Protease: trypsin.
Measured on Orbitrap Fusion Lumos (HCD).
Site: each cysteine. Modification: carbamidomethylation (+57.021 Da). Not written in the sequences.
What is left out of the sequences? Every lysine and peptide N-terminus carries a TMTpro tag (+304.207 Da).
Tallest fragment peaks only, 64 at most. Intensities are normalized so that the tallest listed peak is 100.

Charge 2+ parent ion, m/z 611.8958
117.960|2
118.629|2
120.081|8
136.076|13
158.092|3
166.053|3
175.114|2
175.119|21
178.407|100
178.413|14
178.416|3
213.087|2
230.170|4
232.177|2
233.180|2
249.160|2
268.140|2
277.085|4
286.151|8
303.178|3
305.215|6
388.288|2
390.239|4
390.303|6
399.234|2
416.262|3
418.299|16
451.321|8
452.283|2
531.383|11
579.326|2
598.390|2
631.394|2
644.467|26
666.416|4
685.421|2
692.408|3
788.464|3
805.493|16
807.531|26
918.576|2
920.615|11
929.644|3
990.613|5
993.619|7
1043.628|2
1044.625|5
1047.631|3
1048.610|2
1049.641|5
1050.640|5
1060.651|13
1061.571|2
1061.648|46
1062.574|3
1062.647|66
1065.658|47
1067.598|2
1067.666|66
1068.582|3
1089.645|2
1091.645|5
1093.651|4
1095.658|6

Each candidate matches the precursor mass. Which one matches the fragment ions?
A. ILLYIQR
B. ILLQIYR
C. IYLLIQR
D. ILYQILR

Which one? A, ILLYIQR. Matched b and y ions: 11 for A, 7 for B, 7 for C and 5 for D.

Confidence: confident, 99%
Marked peaks:
136.08: imm. Y
158.09: y1-NH3
175.12: y1
286.15: y2-NH3
303.18: y2
305.22: tag ion
390.24: int LLY
390.30: a1
399.23: y3-NH3
416.26: y3
418.30: b1
531.38: b2
579.33: y4
644.47: b3
692.41: y5
788.46: y6-NH3
805.49: y6
807.53: b4
920.62: b5